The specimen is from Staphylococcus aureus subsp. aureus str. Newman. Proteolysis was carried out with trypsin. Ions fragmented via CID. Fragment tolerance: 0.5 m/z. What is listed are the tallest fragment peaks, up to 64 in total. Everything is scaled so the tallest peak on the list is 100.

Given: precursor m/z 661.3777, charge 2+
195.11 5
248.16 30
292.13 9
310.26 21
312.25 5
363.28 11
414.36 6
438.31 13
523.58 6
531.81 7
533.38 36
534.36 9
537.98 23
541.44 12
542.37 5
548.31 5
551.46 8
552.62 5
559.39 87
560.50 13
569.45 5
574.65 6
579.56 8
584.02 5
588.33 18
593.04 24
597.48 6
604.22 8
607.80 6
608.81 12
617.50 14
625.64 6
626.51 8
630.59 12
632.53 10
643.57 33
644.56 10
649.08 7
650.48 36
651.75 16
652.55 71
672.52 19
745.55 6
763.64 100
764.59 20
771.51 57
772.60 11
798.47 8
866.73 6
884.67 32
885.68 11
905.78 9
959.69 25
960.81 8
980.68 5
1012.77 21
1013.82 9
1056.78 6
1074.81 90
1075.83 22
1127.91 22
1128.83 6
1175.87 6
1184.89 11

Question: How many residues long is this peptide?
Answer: 12 residues long.

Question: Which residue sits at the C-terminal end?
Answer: Lysine, symbol K.

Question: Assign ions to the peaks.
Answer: y2 +TK 248.16, y3 +D 363.28, y5 +PV 559.39, y6 +L 672.52, y7 +V 771.51, y8 +I 884.67, y9 +K 1012.77, y10 +D 1127.91, y11 +G 1184.89, y11 2+ 593.04, b2 +HG 195.11, b3 +D 310.26, b4 +K 438.31, b5 +I 551.46, b6 +V 650.48, b7 +L 763.64, b9 +PV 959.69, b10 +D 1074.81, b10 2+ 537.98, b11 +T 1175.87, y5-H2O 541.44, y8-H2O 866.73, y11-H2O 2+ 584.02, b3-H2O 292.13, b5-H2O 533.38, b6-H2O 632.53, b7-H2O 745.55, b10-H2O 1056.78, prec-H2O 2+ 652.55, y5 isotope 560.50, b7 isotope 764.59, y7 isotope 772.60, y8 isotope 885.68, b9 isotope 960.81, y9 isotope 1013.82, b10 isotope 1075.83, y10 isotope 1128.83

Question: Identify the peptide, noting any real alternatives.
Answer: HGDKIVLPVDTK (confident)

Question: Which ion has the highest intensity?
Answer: Peak m/z 763.64 -> b7: the first 7 residues (HGDKIVL), charge 1+.

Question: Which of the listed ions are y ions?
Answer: y2, y3, y5, y6, y7, y8, y9, y10 and y11.